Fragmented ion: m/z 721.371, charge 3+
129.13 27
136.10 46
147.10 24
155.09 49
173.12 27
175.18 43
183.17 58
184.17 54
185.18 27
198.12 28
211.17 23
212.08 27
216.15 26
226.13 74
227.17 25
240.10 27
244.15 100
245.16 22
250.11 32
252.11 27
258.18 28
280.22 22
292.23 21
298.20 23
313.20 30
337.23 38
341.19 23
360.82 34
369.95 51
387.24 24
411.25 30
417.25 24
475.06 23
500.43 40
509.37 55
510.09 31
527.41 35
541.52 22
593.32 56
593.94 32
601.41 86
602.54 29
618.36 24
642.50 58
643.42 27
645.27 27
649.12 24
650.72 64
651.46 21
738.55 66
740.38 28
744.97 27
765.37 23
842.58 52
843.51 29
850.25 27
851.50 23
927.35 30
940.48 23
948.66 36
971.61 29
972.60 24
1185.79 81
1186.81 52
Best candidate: NPPGPISSEPAS[Phospho]PLHTIVIR
ID confidence: firm
Other possibilities: none
PTMs: phosphorylation on S12 | Elemental formula: C93H153N26O31P | Theoretical neutral mass: 2161.0933 Da | Explained intensity: 30% | Cleavages seen: 9 of 19 | Source protein: SLIT-ROBO Rho GTPase-activating protein 3 (Srgap3, Q812A2) | Protein's organism: Mus musculus | Residues the ladder does not order: N1-P2, P3-E9, A11-S12, P13-L14, V18-I19
Assigned peaks:
| m/z | ion |
|---|---|
| 175.18 | y1 |
| 387.24 | y3 |
| 500.43 | y4 |
| 601.41 | y5 |
| 738.55 | y6 |
| 369.95 | y6++ |
| 948.66 | y8 |
| 475.06 | y8++ |
| 593.94 | y10++ |
| 642.50 | y11++ |
| 212.08 | b2 |
| 509.37 | y9-H3PO4++ |
| 744.97 | y14-H3PO4++ |
| 292.23 | b3-NH3 |
| 850.25 | y16-H3PO4++ or y15++ |
| 851.50 | a9 or y7 |
| 927.35 | y17++ or y18-H3PO4++ |
| 602.54 | y5 iso1 |

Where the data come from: Source organism: Mus musculus. Source instrument: Orbitrap Fusion Lumos. Low-resolution MS/MS; allow 0.5 m/z on fragment masses.